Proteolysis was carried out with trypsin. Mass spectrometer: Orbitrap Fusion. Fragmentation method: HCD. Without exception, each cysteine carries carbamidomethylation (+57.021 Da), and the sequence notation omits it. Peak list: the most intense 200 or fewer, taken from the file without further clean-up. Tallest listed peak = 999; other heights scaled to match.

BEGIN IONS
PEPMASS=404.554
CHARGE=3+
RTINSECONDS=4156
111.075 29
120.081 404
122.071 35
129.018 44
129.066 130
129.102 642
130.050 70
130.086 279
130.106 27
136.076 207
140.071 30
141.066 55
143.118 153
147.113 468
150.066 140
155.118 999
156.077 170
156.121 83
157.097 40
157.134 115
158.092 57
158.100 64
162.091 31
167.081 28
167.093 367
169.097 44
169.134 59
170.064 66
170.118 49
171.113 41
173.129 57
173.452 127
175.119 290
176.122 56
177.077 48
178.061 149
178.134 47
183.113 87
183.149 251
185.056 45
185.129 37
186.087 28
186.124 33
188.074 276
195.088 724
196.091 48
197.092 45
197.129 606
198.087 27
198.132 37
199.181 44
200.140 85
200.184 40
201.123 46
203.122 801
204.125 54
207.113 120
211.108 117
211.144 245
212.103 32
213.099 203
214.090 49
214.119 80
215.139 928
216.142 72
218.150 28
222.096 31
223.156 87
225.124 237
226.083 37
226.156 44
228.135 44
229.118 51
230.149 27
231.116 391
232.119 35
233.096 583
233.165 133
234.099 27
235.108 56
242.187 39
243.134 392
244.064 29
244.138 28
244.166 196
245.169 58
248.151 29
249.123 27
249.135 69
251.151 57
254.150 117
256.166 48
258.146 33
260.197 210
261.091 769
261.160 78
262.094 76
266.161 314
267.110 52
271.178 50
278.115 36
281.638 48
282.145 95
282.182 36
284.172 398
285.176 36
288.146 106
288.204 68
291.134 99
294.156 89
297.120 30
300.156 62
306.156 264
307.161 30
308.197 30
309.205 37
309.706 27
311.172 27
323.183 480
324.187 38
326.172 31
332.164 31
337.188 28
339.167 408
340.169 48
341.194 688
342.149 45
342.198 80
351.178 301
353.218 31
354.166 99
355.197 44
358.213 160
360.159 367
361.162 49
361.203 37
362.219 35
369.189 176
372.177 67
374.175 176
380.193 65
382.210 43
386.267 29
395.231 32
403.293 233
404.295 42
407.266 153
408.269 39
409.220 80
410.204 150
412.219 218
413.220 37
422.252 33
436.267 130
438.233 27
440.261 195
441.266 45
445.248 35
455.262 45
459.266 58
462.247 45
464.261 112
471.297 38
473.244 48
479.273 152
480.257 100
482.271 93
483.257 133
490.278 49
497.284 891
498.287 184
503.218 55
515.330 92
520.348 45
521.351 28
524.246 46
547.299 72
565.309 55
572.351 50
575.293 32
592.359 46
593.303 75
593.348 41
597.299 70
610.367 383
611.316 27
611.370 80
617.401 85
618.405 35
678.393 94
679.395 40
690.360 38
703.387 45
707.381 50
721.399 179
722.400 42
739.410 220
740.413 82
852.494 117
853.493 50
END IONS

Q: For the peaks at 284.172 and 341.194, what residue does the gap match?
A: The gap amounts to 57.022; the matching residue is glycine (G) at residue mass 57.021.

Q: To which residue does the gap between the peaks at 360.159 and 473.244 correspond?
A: Peak-to-peak difference 113.085; matches leucine or isoleucine (L/I), residue mass 113.084.

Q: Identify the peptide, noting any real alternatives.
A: VMEIEIGVGHK
Reliability: very strong

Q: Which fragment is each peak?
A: 147.113 y1 | 284.172 y2 | 341.194 y3 | 440.261 y4 | 497.284 y5 | 610.367 y6 | 739.410 y7 | 852.494 y8 | 231.116 b2 | 360.159 b3 | 473.244 b4 | 129.102 y1-18 | 130.086 y1-17 | 266.161 y2-18 | 323.183 y3-18 | 422.252 y4-18 | 480.257 y5-17 | 721.399 y7-18 | 361.203 y7-18(2+) | 482.271 y9-18(2+) | 342.149 b3-18 | 203.122 a2 | 332.164 a3 | 445.248 a4 | 214.119 int. GVG | 282.145 int. EIG-18 | 294.156 int. VGH | 300.156 int. EIG | 351.178 int. GVGH | 354.166 int. EIE-18 | 372.177 int. EIE | 374.175 int. MEI | 503.218 int. MEIE | 130.106 y1-18 isotope | 204.125 a2 isotope | 232.119 b2 isotope | 285.176 y2 isotope | 324.187 y3-18 isotope | 342.198 y3 isotope | 361.162 b3 isotope | 441.266 y4 isotope | 498.287 y5 isotope | 611.370 y6 isotope | 722.400 y7-18 isotope | 740.413 y7 isotope | 853.493 y8 isotope

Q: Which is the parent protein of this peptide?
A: Transcription termination factor Rho (rho, D5RBI1), residues 18 to 28.

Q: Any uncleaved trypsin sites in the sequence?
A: None.

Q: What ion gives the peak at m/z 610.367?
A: m/z 610.367 is y6: the last 6 residues (IGVGHK), charge 1+.

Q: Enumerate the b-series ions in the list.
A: b2, b3 and b4.